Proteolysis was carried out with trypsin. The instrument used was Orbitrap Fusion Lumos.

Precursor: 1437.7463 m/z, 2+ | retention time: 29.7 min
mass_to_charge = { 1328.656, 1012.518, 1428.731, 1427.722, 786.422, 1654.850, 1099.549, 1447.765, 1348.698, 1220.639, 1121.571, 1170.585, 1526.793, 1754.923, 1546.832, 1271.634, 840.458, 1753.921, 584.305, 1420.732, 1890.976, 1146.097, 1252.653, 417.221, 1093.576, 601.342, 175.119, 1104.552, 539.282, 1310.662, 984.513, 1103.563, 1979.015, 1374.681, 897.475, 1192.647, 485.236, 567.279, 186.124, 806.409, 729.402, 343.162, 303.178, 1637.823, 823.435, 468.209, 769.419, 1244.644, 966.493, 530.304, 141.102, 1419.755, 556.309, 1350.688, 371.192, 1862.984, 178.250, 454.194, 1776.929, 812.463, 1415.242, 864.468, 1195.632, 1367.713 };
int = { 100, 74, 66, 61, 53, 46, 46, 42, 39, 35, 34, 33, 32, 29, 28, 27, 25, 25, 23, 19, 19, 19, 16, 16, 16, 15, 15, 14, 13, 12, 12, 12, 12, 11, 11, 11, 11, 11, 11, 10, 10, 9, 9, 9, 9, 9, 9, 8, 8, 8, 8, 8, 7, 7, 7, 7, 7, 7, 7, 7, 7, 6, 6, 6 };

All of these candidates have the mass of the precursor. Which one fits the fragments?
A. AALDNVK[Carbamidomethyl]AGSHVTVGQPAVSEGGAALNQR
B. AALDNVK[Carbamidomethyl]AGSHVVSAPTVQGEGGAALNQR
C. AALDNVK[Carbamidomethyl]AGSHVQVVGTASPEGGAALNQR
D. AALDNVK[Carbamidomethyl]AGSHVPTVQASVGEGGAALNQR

(C)

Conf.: highly likely, 90%
Fragment annotation:
175.119	y_1
303.178	y_2
343.162	LDN internal
371.192	b_4
417.221	y_3
468.209	b_5-NH3
485.236	b_5
530.304	y_4
556.309	a_6
567.279	b_6-NH3
584.305	b_6
601.342	y_5
729.402	y_7
769.419	b_7
786.422	y_8
812.463	a_8
823.435	b_8-NH3
840.458	b_8
897.475	b_9
966.493	b_10-H2O
984.513	b_10
1012.518	y_10
1093.576	a_11
1099.549	y_11
1103.563	b_11-H2O
1104.552	b_11-NH3
1121.571	b_11
1146.097	y_23(2+)
1170.585	y_12
1192.647	a_12
1195.632	y_24(2+)
1220.639	b_12
1252.653	y_25(2+)
1271.634	y_13
1328.656	y_14
1348.698	b_13
1350.688	b_28(2+)
1427.722	y_15
1428.731	parent-H2O(2+)
1447.765	b_14
1526.793	y_16
1546.832	b_15
1637.823	y_17-NH3
1654.850	y_17
1753.921	y_18
1754.923	y_18 iso1
1862.984	b_19
1890.976	y_19